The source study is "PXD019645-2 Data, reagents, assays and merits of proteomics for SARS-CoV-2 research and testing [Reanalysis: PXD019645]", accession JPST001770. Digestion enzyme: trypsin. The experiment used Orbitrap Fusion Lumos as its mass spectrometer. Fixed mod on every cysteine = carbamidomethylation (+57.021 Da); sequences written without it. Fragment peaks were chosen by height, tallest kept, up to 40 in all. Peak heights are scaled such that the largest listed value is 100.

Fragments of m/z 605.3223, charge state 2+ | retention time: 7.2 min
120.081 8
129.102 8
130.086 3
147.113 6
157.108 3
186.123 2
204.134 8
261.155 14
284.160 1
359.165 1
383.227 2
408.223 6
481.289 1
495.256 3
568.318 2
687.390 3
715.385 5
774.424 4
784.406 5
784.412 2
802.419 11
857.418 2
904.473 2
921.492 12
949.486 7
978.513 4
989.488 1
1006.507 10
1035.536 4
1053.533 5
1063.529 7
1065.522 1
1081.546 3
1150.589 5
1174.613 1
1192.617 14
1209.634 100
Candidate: RPVGASFSFGGK [very strong]
Mods: none
Cleavages seen: 9 of 11
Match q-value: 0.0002
Order not shown by the fragments: P2-V3, G4-A5
Explained peaks: 120.081 = immonium F, 129.102 = y1-18, 130.086 = y1-17, 147.113 = y1, 186.123 = y2-18, 204.134 = y2, 261.155 = y3, 408.223 = y4, 481.289 = b5, 495.256 = y5, 568.318 = b6, 687.390 = a7, 715.385 = b7, 774.424 = a8, 784.412 = b8-18, 802.419 = b8, 857.418 = y9, 921.492 = a9, 949.486 = b9, 978.513 = a10, 989.488 = b10-17, 1006.507 = b10, 1035.536 = a11, 1053.533 = y11, 1063.529 = b11, 1209.634 = parent